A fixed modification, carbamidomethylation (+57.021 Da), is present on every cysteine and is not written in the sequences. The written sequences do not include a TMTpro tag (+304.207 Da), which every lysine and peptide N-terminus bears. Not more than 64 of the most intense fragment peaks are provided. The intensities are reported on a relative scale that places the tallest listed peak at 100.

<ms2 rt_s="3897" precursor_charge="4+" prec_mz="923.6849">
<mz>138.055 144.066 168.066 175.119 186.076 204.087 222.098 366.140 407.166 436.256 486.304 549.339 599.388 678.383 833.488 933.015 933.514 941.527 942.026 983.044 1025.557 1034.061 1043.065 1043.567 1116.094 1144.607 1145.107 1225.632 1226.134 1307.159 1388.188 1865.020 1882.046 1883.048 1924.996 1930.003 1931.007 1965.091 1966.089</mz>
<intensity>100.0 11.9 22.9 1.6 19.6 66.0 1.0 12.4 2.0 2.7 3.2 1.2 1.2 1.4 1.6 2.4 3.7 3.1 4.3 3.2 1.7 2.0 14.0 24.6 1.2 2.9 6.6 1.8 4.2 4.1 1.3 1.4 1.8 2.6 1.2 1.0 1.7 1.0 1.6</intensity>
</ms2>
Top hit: MIEN[Glycan:HexNAc5Hex4Fuc1]GSLSFLPTLR
Probability correct: 0.90
Modified residues: an N-glycan of composition HexNAc5Hex4Fuc1 on N4 | Mass error: +2.4 ppm | Bond coverage: 7 of 13 | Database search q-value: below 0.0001 | Organism: Homo sapiens | Neutral mass: 3690.710 Da
Fragment ions: y1 = 175.119, y4 = 486.304, y5 = 599.388, y7 = 833.488, b1 = 436.256, b2 = 549.339, b3 = 678.383, oxonium HexNAc fragment = 138.055, oxonium HexNAc fragment = 144.066, oxonium HexNAc-2H2O = 168.066, oxonium HexNAc-H2O = 186.076, oxonium HexNAc = 204.087, oxonium HexHexNAc = 366.140, Y0^2+ = 941.527, Y1^2+ = 1043.065, Y1+Fuc^2+ = 1116.094, Y2^2+ = 1144.607, Y3^2+ = 1225.632, Y0 = 1882.046, Y0^2+ M+1 = 942.026, Y1^2+ M+1 = 1043.567, Y2^2+ M+1 = 1145.107, Y3^2+ M+1 = 1226.134, Y0 M+1 = 1883.048

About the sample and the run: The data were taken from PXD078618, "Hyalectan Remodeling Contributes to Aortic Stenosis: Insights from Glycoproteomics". Sample origin: Homo sapiens. Conditions of this sample: material: aortic valve leaflet; extract: guanidine HCl extract, glycopeptide enriched (HILIC-Z); multiplexed groups: control valve, noncalcified and calcified regions of diseased valve, pooled reference. Peptides were produced with trypsin as the protease. Setup: Orbitrap Ascend, HCD.